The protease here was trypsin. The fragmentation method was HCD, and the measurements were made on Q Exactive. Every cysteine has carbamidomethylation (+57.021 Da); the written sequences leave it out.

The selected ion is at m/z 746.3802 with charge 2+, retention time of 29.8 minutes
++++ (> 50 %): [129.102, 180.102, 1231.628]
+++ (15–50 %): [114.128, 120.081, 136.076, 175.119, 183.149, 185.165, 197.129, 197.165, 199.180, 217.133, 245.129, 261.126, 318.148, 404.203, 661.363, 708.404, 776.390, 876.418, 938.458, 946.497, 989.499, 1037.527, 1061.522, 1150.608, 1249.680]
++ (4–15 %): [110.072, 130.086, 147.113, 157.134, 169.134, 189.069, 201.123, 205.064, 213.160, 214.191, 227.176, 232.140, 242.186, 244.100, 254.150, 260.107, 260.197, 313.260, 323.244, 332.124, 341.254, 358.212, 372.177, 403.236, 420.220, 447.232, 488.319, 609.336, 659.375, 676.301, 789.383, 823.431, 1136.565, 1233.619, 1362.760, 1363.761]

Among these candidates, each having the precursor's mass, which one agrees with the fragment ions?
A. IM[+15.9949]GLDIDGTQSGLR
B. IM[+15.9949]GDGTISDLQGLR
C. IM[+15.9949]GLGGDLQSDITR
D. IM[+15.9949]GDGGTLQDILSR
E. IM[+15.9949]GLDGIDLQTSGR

E, peptide IM[+15.9949]GLDGIDLQTSGR. Ion matches (b and y): 7 for A, 4 for B, 5 for C, 5 for D and 10 for E.

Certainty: 99%
Ions assigned: y1 at 175.119, y2 at 232.140, y4 at 420.220, y6 at 661.363, y7 at 776.390, y9 at 946.497, y10 at 1061.522, y12 at 1231.628, b2 at 261.126, b3 at 318.148, b2-CH4SO at 197.129, b3-CH4SO at 254.150